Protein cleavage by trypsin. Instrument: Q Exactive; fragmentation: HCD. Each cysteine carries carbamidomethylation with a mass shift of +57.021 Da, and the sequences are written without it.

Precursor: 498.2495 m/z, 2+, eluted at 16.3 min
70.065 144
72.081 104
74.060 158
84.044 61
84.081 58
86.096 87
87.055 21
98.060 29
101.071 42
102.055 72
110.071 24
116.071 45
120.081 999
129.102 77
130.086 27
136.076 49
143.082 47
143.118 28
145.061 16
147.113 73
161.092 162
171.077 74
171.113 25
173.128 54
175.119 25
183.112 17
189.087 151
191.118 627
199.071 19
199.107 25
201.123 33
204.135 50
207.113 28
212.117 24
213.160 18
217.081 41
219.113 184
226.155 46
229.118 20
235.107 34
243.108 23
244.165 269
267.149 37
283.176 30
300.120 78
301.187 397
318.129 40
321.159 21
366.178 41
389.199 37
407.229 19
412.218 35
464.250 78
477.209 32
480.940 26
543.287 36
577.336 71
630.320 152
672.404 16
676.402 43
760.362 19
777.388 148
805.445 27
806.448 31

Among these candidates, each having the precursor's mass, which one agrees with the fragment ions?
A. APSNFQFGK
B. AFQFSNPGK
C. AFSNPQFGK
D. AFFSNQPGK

Answer: D (AFFSNQPGK).

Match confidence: 99%
Assigned peaks:
120.081,imm. F
191.118,a2
301.187,y3
219.113,b2
630.320,y6
777.388,y7
70.065,imm. P
129.102,y1-H2O
147.113,y1
84.044,imm. Q-NH3
84.081,imm. K-NH3
204.135,y2
101.071,imm. Q
366.178,b3
389.199,y7²⁺
543.287,y5
412.218,y4-NH3
235.107,FS internal
477.209,FSNQ internal
283.176,y3-H2O
207.113,FS-CO internal
130.086,y1-NH3
243.108,NQ internal
87.055,imm. N
760.362,y7-NH3
Probably co-isolated: TSEVIGYPK, charge 2, m/z 497.26; its peaks: b2 189.087, y2 244.165, b3 318.129, y3 407.229, y4 464.250, y5 577.336, y6 676.402, y7 805.445